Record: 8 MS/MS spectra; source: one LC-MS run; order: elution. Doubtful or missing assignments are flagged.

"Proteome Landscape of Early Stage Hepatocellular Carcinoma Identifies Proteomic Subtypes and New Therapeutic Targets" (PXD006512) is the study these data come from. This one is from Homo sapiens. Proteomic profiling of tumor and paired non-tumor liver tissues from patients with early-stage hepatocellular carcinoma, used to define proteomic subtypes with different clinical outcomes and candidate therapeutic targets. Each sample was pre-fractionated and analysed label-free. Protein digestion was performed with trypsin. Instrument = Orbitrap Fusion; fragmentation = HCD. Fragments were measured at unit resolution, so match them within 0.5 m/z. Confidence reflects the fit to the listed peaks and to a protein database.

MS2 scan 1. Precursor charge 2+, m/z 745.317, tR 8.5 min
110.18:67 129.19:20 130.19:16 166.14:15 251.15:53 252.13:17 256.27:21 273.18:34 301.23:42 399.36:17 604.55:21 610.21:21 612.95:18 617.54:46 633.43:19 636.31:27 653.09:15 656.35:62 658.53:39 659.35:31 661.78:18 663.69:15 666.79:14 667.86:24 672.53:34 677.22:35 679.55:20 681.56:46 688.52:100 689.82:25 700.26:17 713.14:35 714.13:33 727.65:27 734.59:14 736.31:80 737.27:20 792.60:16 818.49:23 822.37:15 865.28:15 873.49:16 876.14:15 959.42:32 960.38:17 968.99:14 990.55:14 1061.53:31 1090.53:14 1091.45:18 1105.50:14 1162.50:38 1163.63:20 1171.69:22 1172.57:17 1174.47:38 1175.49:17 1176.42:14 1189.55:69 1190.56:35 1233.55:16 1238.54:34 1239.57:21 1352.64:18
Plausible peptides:
1. HYTEHADGLC[Carbamidomethyl]HK + a sodium ion in place of a proton (+21.982 Da) (site open): strong, 90%
Assignments: y7 (822.37) | y8 (959.42) | y10 (1189.55) | y11 (1352.64) | y11++ (677.22) | b2 (301.23) | b11++ (672.53) | y1-H2O (129.19) | a2 (273.18) | prec-H2O++ (736.31) | y8 isotope (960.38) | y10 isotope (1190.56)

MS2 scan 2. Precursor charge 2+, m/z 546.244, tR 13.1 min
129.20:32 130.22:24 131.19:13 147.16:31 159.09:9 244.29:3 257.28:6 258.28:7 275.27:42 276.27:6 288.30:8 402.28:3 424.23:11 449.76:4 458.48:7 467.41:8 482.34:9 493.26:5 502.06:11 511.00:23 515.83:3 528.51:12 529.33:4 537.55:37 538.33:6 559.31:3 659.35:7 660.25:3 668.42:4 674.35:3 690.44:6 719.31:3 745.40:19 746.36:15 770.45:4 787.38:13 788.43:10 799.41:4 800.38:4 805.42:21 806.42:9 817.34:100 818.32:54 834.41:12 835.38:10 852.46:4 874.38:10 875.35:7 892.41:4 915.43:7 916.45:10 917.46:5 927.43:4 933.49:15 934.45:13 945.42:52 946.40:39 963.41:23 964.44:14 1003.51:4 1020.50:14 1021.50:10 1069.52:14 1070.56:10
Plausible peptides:
1. ASQDMFDKK plus a sodium ion in place of a proton (+21.982 Da), site not determined: strong, 90%
Assignments: y1 (147.16) | y2 (275.27) | y5 (668.42) | y6 (805.42) | y7 (933.49) | y7++ (467.41) | y8 (1020.50) | y8++ (511.00) | b2 (159.09) | b4 (424.23) | b7 (817.34) | b8 (945.42) | y1-H2O (129.20) | y2-H2O (257.28) | y2-NH3 (258.28) | y6-H2O (787.38) | y7-H2O (915.43) | y7-NH3 (916.45) | y8-NH3 (1003.51) | b7-H2O (799.41) | b8-H2O (927.43) | a6 (674.35) | prec-H2O++ (537.55) | y6 isotope (806.42) | b7 isotope (818.32) | b8 isotope (946.40) | y8 isotope (1021.50)

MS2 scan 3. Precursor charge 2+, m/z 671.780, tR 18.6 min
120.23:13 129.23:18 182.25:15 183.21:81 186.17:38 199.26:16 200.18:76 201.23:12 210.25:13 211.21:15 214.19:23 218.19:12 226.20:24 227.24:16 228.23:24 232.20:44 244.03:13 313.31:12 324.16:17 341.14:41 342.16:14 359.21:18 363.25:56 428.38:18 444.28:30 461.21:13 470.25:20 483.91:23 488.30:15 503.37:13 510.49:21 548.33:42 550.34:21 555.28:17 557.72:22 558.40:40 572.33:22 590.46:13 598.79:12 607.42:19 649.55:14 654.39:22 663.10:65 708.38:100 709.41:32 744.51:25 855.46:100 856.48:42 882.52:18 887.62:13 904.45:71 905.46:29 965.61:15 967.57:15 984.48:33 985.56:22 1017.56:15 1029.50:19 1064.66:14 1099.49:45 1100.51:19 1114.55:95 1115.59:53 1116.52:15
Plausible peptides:
1. ENDEFC[Carbamidomethyl]K[Carbamidomethyl]MGR: moderate, 75%
Assignments: y2 (232.20) | y3 (363.25) | y4 (548.33) | y5 (708.38) | y6 (855.46) | y6++ (428.38) | y7 (984.48) | y8 (1099.49) | y8++ (550.34) | y9++ (607.42) | b2 (244.03) | b3 (359.21) | b4 (488.30) | y2-H2O (214.19) | b2-H2O (226.20) | b3-H2O (341.14) | b4-H2O (470.25) | prec-H2O++ (663.10) | imm F (120.23) | y5 isotope (709.41) | y6 isotope (856.48) | y7 isotope (985.56) | y8 isotope (1100.51)

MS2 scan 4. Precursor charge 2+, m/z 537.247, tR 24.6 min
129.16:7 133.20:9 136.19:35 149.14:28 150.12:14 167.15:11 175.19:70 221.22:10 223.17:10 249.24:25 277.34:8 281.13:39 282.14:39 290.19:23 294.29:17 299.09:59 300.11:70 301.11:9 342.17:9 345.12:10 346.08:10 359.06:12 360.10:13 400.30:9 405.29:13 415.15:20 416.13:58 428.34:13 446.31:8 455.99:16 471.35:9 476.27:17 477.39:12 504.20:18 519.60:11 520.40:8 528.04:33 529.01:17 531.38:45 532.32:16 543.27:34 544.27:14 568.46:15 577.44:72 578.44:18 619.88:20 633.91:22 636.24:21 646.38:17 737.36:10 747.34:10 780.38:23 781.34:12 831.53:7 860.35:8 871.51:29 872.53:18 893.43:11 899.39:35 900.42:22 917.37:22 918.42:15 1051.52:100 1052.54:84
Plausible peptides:
1. YLEDGGLER + a sodium ion in place of a proton (+21.982 Da) (site open): strong, 90%
Assignments: y1 (175.19) | y5 (531.38) | y6 (646.38) | y8++ (455.99) | b2 (277.34) | b3 (428.34) | b4 (543.27) | b8 (899.39) | y7-NH3 (780.38) | y8-NH3 (893.43) | a2 (249.24) | a3 or y3-NH3 (400.30) | prec-H2O++ (528.04) | y5 isotope (532.32) | b4 isotope (544.27) | y7-NH3 isotope (781.34) | b8 isotope (900.42)

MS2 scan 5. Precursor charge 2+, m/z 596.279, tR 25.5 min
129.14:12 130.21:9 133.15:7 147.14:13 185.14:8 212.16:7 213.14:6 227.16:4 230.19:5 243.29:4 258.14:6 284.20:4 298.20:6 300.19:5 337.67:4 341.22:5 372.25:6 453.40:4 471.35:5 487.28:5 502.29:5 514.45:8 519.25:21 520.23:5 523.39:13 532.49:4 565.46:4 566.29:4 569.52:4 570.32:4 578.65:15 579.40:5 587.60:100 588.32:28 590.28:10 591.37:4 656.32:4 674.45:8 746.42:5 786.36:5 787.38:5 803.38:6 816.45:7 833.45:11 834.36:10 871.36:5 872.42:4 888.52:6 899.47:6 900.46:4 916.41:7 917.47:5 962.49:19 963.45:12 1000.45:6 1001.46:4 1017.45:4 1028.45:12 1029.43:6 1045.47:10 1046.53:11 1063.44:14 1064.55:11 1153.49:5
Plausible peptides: none found

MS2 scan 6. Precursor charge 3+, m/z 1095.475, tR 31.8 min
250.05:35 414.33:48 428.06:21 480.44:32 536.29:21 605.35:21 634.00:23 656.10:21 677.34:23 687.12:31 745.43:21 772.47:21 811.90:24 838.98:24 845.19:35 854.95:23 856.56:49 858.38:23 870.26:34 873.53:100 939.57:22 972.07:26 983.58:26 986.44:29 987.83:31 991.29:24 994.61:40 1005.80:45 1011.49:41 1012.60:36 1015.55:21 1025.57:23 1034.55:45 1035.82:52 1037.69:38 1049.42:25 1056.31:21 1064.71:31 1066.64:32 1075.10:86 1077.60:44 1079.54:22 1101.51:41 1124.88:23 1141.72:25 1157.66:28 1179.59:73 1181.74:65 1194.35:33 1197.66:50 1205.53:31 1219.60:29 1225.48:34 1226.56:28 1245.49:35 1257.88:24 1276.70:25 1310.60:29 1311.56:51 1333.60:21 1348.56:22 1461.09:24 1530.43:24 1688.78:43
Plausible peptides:
1. NYSDLDQSNVTEETPEGEEHHPVADTENK: strong, 90%
Mods: none
Molecular formula: C135H202N38O58
Matched intensity: 32%
Stretches of unproven order: N1-S3, L5-Q7, T11-T14, P15-E18, E19-H21, P22-V23, A24-K29
Assignments: y6 (677.34) | y8 (873.53) | y11 (1276.70) | y15 (1688.78) | y15++ (845.19) | y19++ (1075.10) | y20++ (1124.88) | y21++ (1181.74) | y22++ (1225.48) | y26++ (1461.09) | b4 (480.44) | b9 (1037.69) | b23+++ (870.26) | y18-H2O++ (1015.55) | b11-H2O (1219.60) | b12-H2O (1348.56) | b21-H2O++ (1197.66)

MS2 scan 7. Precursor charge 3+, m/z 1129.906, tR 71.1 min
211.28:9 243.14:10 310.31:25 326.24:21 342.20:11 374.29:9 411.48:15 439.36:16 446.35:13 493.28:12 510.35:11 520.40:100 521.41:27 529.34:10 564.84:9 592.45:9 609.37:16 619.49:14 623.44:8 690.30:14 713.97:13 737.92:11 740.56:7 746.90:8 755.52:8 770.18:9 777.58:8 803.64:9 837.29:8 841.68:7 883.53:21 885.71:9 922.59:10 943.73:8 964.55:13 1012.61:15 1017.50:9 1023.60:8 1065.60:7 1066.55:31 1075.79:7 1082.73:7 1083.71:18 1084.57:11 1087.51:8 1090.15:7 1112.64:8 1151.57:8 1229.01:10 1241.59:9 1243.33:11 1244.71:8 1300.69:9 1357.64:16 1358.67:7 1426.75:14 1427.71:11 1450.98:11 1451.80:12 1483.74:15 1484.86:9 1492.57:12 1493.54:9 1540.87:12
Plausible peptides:
1. LLEELLNKFKSSMHLQLTC[Carbamidomethyl]FQAASSTMMK as its M+1 isotope: very weak, 35%
Assignments: y4 (510.35) | y7 (755.52) | y25++ (1451.80) | y4-NH3 (493.28) | b9-H2O (1082.73) | b9-NH3 (1083.71) | b15-H2O++ (883.53) | b9-NH3 isotope (1084.57)

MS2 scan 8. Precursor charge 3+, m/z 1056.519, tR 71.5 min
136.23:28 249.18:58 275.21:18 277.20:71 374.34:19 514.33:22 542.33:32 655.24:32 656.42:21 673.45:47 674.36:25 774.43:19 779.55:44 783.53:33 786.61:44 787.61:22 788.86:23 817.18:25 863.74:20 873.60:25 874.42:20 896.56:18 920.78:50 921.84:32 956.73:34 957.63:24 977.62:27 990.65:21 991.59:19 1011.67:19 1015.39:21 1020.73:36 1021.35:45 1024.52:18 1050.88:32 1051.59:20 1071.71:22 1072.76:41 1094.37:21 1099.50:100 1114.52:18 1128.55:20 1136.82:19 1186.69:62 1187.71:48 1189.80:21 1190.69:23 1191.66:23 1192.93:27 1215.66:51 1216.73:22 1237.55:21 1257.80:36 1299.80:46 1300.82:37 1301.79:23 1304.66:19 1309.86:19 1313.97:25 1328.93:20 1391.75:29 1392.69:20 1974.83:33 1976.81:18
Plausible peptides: none found